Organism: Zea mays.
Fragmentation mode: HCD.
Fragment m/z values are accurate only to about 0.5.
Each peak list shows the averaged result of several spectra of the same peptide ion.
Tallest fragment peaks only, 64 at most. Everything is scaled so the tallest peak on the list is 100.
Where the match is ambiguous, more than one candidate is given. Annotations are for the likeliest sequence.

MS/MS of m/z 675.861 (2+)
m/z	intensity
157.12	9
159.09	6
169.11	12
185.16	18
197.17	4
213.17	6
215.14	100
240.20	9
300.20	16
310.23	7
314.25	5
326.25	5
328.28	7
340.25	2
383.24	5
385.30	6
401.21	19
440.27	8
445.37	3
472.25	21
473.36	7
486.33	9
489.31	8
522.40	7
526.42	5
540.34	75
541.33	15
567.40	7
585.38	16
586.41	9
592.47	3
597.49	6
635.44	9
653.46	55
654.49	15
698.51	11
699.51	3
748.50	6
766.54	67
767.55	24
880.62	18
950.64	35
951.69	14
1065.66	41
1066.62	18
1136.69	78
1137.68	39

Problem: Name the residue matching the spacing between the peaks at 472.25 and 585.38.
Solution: gap=113.13; residue=leucine or isoleucine (L/I); residue mass=113.08

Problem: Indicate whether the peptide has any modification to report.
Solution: No, there is none to report.

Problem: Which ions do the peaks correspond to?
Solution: 540.34 y4, 653.46 y5, 766.54 y6, 440.27 y7 2+, 950.64 y8, 1065.66 y9, 1136.69 y10, 215.14 b2, 401.21 b4, 472.25 b5, 585.38 b6, 698.51 b7, 522.40 y4-H2O, 635.44 y5-H2O, 748.50 y6-H2O, 197.17 b2-H2O, 383.24 b4-H2O, 567.40 b6-H2O, 473.36 b5 M+1, 541.33 y4 M+1, 654.49 y5 M+1, 699.51 b7 M+1, 767.55 y6 M+1, 951.69 y8 M+1, 1066.62 y9 M+1, 1137.68 y10 M+1

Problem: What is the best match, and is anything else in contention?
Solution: DVADALLLTYEK
Confidence: almost certain

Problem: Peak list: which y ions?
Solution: y4, y5, y6, y7, y8, y9 and y10.

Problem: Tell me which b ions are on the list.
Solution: b2, b4, b5, b6 and b7.